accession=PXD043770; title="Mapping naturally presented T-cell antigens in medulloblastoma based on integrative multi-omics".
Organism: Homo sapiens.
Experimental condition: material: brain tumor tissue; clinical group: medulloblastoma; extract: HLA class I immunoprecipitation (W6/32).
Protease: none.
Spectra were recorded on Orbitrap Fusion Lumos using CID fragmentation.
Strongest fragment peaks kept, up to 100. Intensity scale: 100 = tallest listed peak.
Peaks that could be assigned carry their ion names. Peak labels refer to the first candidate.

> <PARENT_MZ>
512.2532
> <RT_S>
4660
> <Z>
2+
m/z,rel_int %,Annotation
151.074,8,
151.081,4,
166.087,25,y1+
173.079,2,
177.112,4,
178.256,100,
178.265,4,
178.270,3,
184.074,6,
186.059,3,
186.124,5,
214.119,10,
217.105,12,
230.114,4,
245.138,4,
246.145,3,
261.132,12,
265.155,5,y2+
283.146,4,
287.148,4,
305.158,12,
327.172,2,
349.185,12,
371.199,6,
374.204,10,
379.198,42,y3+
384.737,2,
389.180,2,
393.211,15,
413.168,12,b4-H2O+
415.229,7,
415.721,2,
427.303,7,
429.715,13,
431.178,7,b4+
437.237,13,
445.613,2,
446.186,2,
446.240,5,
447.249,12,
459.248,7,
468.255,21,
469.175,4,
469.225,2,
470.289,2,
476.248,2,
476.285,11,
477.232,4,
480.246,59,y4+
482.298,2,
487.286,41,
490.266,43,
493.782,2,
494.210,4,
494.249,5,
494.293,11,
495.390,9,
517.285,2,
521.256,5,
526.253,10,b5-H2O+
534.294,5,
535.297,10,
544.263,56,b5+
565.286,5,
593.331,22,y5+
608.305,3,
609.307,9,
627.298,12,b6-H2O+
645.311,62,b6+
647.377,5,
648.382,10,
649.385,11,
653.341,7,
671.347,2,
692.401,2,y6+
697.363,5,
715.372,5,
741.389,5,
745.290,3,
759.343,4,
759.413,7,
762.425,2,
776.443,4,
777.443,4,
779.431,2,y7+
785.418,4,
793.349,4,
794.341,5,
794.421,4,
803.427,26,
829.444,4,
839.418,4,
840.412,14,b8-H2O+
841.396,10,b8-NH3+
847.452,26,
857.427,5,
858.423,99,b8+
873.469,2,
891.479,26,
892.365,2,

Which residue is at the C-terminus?
F, that is, phenylalanine.

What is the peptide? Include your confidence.
DESVLTNVF
Conf.: 99%
Alternatives: none close
Likely also present: FLSSVIQNL (2+), giving y2+ 246.145, y3+ 374.204, y4+ 487.286, b5+ 534.294, b6+ 647.377